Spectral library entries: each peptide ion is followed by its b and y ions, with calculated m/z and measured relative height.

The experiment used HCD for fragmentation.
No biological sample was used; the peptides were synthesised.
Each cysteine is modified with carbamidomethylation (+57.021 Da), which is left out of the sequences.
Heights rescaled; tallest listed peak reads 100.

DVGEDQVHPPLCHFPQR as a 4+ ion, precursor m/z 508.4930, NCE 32
175.119 6 y1
215.103 14 b2
274.153 1 y4^2+
342.682 6 y5^2+
384.531 1 y9^3+
400.230 35 y3
422.698 4 y6^2+
430.217 2 y10^3+
463.240 1 y11^3+
479.240 1 y7^2+
527.766 18 y8^2+
544.268 8 y13^3+
547.299 22 y4
576.293 100 y9^2+
587.283 2 y14^3+
606.290 26 y15^3+
644.822 28 y10^2+
684.358 13 y5
694.356 5 y11^2+
758.385 4 y12^2+
815.899 26 y13^2+
844.388 8 y6
957.472 2 y7
1054.525 8 y8
1151.578 20 y9

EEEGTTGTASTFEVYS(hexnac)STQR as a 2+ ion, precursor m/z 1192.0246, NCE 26
175.119 37 y1
303.178 23 y2
404.225 22 y3
491.257 100 y4
546.204 34 b5
647.252 40 b6
781.369 38 y5
805.321 30 b8
876.358 73 b9
944.432 87 y6
1172.543 36 y8
1340.549 33 b13
1507.691 72 y11
1578.728 70 y12
1736.797 40 y14

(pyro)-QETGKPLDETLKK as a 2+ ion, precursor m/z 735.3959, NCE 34
147.113 17 y1
241.082 4 b2
275.208 25 y2
342.130 7 b3
388.292 9 y3
399.151 4 b4
472.277 6 y8^2+
489.340 10 y4
527.246 5 b5
536.324 4 y9^2+
564.835 2 y10^2+
615.359 4 y11^2+
618.382 12 y5
624.299 4 b6
733.409 10 y6
737.383 4 b7
846.493 5 y7
852.410 8 b8
943.546 100 y8
981.452 3 b9
1071.641 1 y9
1082.500 4 b10
1128.662 2 y10
1195.584 4 b11
1323.679 2 b12

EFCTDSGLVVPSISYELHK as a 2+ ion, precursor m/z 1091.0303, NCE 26
437.149 2 b3
526.298 2 y4
653.224 2 b5
689.362 2 y5
776.394 9 y6
797.277 3 b7
889.478 2 y7
910.361 12 b8
952.975 2 y17^2+
976.510 5 y8
1009.430 19 b9
1026.509 5 y18^2+
1073.563 100 y9
1108.498 14 b10
1172.631 38 y10
1271.699 21 y11
1384.783 5 y12
1441.805 7 y13
1528.837 7 y14
1643.864 2 y15

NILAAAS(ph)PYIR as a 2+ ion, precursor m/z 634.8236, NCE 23
175.119 11 y1
228.134 87 b2
341.218 61 b3
412.255 36 b4
429.199 7 y7^2+
451.266 3 y3
464.718 4 y8^2+
483.293 16 b5
521.260 64 y9^2+
548.319 26 y4
554.330 11 b6
577.802 7 y10^2+
715.317 22 y5
786.355 35 y6
857.392 71 y7
928.429 100 y8
1041.513 98 y9
1094.528 3 b10

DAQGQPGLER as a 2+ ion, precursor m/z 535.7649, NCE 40
175.119 21 y1
187.071 23 b2
286.164 6 y5^2+
304.162 6 y2
315.130 8 b3
372.151 7 b4
417.246 3 y3
474.267 10 y4
571.320 100 y5
699.378 6 y6
756.400 53 y7
884.458 8 y8

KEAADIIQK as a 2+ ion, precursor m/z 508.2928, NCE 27
501.340 40 y4
515.246 80 b5
628.330 80 b6
758.441 100 y7
887.483 100 y8

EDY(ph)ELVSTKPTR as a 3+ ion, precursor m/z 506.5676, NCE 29
175.119 7 y1
187.113 4 y3^2+
245.077 4 b2
251.161 10 y4^2+
276.167 2 y2
301.685 9 y5^2+
345.201 100 y6^2+
373.219 97 y3
394.735 60 y7^2+
451.277 51 y8^2+
488.106 12 b3
501.314 24 y4
515.798 28 y9^2+
602.362 27 y5
617.149 7 b4
637.313 34 y10^2+
689.394 87 y6
694.826 16 y11^2+
730.233 6 b5
788.462 19 y7
901.547 5 y8

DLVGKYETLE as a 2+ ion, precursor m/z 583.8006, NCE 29
148.060 69 y1
229.118 100 b2
261.145 26 y2
328.187 16 b3
469.745 7 y8^2+
491.235 3 y4
676.366 7 b6
782.393 5 y6
805.409 7 b7
839.415 71 y7
906.457 31 b8
938.483 59 y8
1019.541 5 b9

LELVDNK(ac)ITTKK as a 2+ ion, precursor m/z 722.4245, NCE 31
147.113 9 y1
243.134 100 b2
275.208 6 y2
356.218 44 b3
376.255 11 y3
437.771 4 y7^2+
455.286 2 b4
477.303 24 y4
495.285 7 y8^2+
544.819 19 y9^2+
570.313 1 b5
590.387 12 y5
601.361 54 y10^2+
665.882 14 y11^2+
760.493 10 y6
854.462 5 b7
874.536 27 y7
989.563 85 y8
1088.631 54 y9
1201.715 42 y10
1330.758 4 y11

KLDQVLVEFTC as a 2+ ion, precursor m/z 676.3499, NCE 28
179.048 100 y1
242.186 1 b2
280.096 92 y2
349.216 2 b6^2+
357.213 3 b3
398.750 2 b7^2+
427.165 17 y3
463.271 3 b8^2+
485.272 2 b4
556.207 8 y4
584.340 14 b5
587.329 7 b10^2+
655.276 3 y5
697.424 18 b6
768.360 2 y6
796.493 33 b7
925.535 30 b8
1072.604 23 b9
1173.651 13 b10

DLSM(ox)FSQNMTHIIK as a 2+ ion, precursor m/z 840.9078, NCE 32
147.113 35 y1
229.118 46 b2
260.197 42 y2
316.150 25 b3
373.281 16 y3
463.186 12 b4
510.340 34 y4
609.819 11 y10^2+
611.388 27 y5
683.336 11 y11^2+
726.852 30 y12^2+
742.428 20 y6
856.471 50 y7
984.530 28 y8
1071.562 100 y9
1218.630 90 y10
1308.535 8 b11
1421.619 7 b12
1452.697 7 y12

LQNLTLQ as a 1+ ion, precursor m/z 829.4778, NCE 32
147.076 18 y1
242.150 70 b2
260.160 19 y2
356.193 100 b3
361.208 5 y3
469.277 20 b4
474.292 4 y4
570.325 19 b5
588.335 2 y5
683.409 7 b6